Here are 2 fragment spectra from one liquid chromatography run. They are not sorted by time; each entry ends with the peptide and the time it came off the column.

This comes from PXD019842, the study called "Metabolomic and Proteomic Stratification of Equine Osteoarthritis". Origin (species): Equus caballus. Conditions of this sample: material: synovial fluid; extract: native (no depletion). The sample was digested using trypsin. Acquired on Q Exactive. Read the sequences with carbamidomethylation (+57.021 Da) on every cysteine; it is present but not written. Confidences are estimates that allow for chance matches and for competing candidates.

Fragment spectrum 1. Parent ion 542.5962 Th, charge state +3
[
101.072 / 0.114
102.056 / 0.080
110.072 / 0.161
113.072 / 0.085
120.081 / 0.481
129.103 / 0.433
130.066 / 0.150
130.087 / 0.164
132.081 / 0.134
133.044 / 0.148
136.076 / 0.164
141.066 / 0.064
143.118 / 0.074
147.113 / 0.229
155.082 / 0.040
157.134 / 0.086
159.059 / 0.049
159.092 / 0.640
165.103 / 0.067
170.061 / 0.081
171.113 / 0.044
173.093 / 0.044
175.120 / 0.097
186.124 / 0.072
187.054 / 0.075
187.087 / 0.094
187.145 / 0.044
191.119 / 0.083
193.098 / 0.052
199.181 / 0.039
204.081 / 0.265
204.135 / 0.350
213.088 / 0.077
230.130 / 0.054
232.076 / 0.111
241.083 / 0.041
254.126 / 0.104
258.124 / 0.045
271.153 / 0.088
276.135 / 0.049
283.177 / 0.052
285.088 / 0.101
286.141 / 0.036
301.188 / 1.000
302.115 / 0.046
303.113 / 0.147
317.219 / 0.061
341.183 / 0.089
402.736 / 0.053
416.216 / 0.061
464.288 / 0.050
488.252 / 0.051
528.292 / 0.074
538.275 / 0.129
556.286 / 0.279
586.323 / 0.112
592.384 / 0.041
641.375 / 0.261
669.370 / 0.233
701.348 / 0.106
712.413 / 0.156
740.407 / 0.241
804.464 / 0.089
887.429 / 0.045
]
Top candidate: CAAFQEDPDKFLGK
Certainty: 0.99
Marked peaks:
| m/z | ion |
|---|---|
| 147.113 | y1 |
| 204.135 | y2 |
| 317.219 | y3 |
| 464.288 | y4 |
| 592.384 | y5 |
| 804.464 | y7 |
| 402.736 | y7++ |
| 232.076 | b2 |
| 303.113 | b3 |
| 129.103 | y1-H2O |
| 130.087 | y1-NH3 |
| 186.124 | y2-H2O |
| 133.044 | a1 |
| 204.081 | a2 |
| 341.183 | internal PDK |
| 488.252 | internal PDKF |
| 101.072 | immonium Q |
| 102.056 | immonium E |
| 120.081 | immonium F |
tR = 33.0 min

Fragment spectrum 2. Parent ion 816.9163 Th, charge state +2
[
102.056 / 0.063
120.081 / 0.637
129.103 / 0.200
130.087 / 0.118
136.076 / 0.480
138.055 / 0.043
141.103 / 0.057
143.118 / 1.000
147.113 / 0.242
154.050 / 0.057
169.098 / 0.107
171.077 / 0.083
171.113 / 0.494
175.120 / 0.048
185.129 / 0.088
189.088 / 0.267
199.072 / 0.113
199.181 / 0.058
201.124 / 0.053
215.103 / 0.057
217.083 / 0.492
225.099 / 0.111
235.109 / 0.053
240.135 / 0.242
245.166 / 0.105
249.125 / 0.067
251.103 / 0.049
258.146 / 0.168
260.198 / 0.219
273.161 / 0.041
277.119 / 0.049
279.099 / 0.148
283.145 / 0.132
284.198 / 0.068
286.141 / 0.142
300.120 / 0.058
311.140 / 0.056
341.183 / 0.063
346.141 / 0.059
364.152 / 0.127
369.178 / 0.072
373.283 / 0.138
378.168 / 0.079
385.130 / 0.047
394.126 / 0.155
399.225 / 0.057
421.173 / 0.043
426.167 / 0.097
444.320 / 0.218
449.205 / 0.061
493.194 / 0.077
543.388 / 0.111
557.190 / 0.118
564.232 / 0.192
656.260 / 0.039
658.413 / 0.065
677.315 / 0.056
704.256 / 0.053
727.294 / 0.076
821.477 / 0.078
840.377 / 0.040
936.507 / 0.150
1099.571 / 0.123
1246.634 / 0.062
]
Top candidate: GISEFYDYDVALIK
Certainty: 0.99
Marked peaks:
| m/z | ion |
|---|---|
| 147.113 | y1 |
| 260.198 | y2 |
| 373.283 | y3 |
| 444.320 | y4 |
| 543.388 | y5 |
| 658.413 | y6 |
| 821.477 | y7 |
| 936.507 | y8 |
| 1099.571 | y9 |
| 1246.634 | y10 |
| 171.113 | b2 |
| 258.146 | b3 |
| 129.103 | y1-H2O |
| 130.087 | y1-NH3 |
| 240.135 | b3-H2O |
| 369.178 | b4-H2O |
| 143.118 | a2 |
| 185.129 | internal AL |
| 189.088 | internal SE-CO |
| 199.072 | internal SE-H2O |
| 201.124 | internal IS |
| 215.103 | internal DV |
| 217.083 | internal SE |
| 249.125 | internal EF-CO |
| 251.103 | internal YD-CO |
| 277.119 | internal EF |
| 279.099 | internal YD |
| 283.145 | internal FY-CO |
| 284.198 | internal VAL |
| 286.141 | internal DVA |
| 311.140 | internal FY |
| 346.141 | internal SEF-H2O |
| 364.152 | internal SEF |
| 378.168 | internal YDV |
| 394.126 | internal DYD |
| 399.225 | internal DVAL |
| 426.167 | internal FYD |
| 449.205 | internal YDVA |
| 493.194 | internal DYDV |
| 557.190 | internal YDYD |
| 102.056 | immonium E |
| 120.081 | immonium F |
| 136.076 | immonium Y |
tR = 44.6 min